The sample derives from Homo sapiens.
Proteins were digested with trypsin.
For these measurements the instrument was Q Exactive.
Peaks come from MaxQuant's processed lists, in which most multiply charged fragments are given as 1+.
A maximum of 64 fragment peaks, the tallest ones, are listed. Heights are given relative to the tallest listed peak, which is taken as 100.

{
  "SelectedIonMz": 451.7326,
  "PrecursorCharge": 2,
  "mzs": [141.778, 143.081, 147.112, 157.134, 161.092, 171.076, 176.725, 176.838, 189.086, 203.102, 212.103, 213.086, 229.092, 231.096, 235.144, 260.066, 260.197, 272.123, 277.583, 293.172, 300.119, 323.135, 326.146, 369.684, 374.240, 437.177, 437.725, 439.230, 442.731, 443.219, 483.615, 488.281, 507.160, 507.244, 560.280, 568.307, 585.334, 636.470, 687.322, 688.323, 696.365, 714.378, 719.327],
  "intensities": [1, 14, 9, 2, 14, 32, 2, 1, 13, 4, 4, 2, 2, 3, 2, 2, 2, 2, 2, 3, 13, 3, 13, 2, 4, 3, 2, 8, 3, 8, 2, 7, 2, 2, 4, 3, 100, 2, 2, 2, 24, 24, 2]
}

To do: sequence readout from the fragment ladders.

Precursor m/z 451.7326 at 2+ works out to 901.451 Da neutral mass.

Starting from water plus a proton (19.018), the y series reads from the C-terminus:
y1 147.112: +128.094 = K
y2 260.197: +113.085 = L/I
y3 374.240: +114.043 = N
y4 488.281: +114.041 = N
y5 585.334: +97.053 = P
y6 714.378: +129.044 = E
Last y ion to whole peptide (MH+): 188.08 = a gap that fits G + M, or S + T (order open)

Partial sequence: (188.08 Da)EPNNLK. Read L as L or I.

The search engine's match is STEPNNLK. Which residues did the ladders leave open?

The gap of 188.08 is ST, calculated 188.080.
Calculated mass 901.451 Da; observed 901.451 Da.

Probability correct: 99%
Annotation:
- y5, 585.33
- b2-H2O, 171.08
- y6, 714.38
- y6-H2O, 696.37
- a2, 161.09
- b2, 189.09
- b3-H2O, 300.12
- int(PNN), 326.15
- y1, 147.11
- precursor-NH3++, 443.22
- int(PNNL), 439.23
- y4, 488.28
- y3, 374.24
- int(TE-CO), 203.10
- int(PN), 212.10
- y5-NH3, 568.31
- y5++, 293.17
- int(TE), 231.10
- precursor-H2O++, 442.73
- y2, 260.20
- int(TE-H2O), 213.09
- int(NN), 229.09